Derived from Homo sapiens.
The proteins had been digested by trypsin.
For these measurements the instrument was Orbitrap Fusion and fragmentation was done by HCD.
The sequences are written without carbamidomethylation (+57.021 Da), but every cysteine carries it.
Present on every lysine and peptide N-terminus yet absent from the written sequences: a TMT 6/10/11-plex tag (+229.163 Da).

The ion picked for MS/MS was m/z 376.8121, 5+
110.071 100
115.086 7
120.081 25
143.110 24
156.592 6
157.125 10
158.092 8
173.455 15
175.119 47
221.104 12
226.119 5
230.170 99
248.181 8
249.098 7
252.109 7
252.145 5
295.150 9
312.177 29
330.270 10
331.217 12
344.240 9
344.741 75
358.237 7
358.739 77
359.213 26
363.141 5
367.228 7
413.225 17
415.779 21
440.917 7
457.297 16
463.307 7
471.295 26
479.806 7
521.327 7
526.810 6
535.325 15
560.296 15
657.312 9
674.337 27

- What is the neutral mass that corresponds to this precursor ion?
  1879.024 Da = 5 × (m/z − 1.00728).

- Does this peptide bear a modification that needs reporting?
  Negative.

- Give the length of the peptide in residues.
  Length: 11 residues.

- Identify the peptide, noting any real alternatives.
  EKPQQHNFTHR
Confidence in the match: near certain
Close rivals: n/a

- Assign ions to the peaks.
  [(110.071, "immonium H"), (120.081, "immonium F"), (156.592, "y2++"), (158.092, "y1-NH3"), (175.119, "y1"), (226.119, "int(PQ)"), (230.170, "tag ion"), (252.109, "int(HN)"), (295.150, "y2-NH3"), (312.177, "y2"), (331.217, "a1"), (358.739, "b2++"), (359.213, "b1"), (413.225, "y3"), (440.917, "b7+++"), (471.295, "b4++"), (526.810, "b5-NH3++"), (535.325, "b5++"), (560.296, "y4"), (657.312, "y5-NH3"), (674.337, "y5")]

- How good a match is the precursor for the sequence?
  Calc. m/z 376.8116, error +1.2 ppm.

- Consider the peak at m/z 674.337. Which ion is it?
  Peak m/z 674.337 -> y5: the last 5 residues (NFTHR), charge 1+.

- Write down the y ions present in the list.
  y1, y2, y3, y4 and y5.